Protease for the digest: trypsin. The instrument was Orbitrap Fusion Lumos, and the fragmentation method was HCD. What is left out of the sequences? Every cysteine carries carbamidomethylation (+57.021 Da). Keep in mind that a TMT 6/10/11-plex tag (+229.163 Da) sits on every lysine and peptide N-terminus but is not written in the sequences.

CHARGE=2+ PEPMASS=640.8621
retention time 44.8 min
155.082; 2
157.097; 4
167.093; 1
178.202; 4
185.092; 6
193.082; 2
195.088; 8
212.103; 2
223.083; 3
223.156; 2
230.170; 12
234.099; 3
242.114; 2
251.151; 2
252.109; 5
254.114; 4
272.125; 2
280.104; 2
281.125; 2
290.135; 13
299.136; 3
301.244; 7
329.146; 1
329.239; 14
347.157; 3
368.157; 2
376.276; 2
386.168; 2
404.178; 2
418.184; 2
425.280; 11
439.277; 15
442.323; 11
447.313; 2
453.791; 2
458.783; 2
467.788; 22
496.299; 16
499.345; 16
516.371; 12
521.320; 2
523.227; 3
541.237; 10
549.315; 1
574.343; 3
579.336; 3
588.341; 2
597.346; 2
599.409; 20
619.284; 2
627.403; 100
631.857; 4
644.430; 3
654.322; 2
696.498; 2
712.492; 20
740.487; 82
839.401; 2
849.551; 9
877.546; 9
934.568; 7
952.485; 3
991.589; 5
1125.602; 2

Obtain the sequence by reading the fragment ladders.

Given a precursor m/z of 640.8621 and a charge of 2+, the neutral mass equals 1279.710 Da.

Starting from water plus a proton (19.018), the y series reads from the C-terminus:
y2 193.082: +174.064 = perhaps S + S
y3 290.135: +97.053 = P
y4 347.157: +57.022 = G
y5 404.178: +57.021 = G
y6 541.237: +137.059 = H
y7 654.322: +113.085 = L/I
y9 839.401: +185.079 = a mass that would fit A + N, or G + Q
y10 952.485: +113.084 = L/I
The gap from the last y ion to the whole peptide (MH+) is 328.23, which corresponds to V with the terminal +229.16

b ladder (N-terminus first), start = proton (1.007):
b1 329.239: +328.232 = V with the terminal +229.16
b2 442.323: +113.084 = L/I
b3 499.345: +57.022 = G
b4 627.403: +128.058 = Q
b5 740.487: +113.084 = L/I
b6 877.546: +137.059 = H
b7 934.568: +57.022 = G
b8 991.589: +57.021 = G
From the last b ion to the whole peptide (MH+, less water): 271.12 = a mass that would fit D + R

Result: VLGQLHGGP[174.064 Da], incomplete where a mass is shown. L = Leu or Ile.

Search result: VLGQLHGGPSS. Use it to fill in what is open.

Gap 174.064 -> SS (174.064)
Peptide mass: 1279.709 Da (calculated).

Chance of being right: 99%
Assignments: 155.082 = internal GP, 157.097 = internal PS-CO, 167.093 = internal HG-CO, 185.092 = internal PS, 193.082 = y2, 195.088 = internal HG, 212.103 = internal GGP, 223.156 = internal LH-CO, 230.170 = tag ion, 242.114 = internal GPS, 251.151 = internal LH, 252.109 = internal HGG, 272.125 = y3-H2O, 290.135 = y3, 299.136 = internal GGPS, 301.244 = a1, 329.146 = y4-H2O, 329.239 = b1, 347.157 = y4, 386.168 = y5-H2O, 404.178 = y5, 439.277 = b6++, 442.323 = b2, 458.783 = b7-H2O++, 467.788 = b7++, 496.299 = b8++, 499.345 = b3, 523.227 = y6-H2O, 541.237 = y6, 579.336 = b10-H2O++, 588.341 = b10++, 599.409 = a4, 627.403 = b4, 631.857 = precursor-H2O++, 654.322 = y7, 712.492 = a5, 740.487 = b5, 839.401 = y9, 849.551 = a6, 877.546 = b6, 934.568 = b7, 952.485 = y10, 991.589 = b8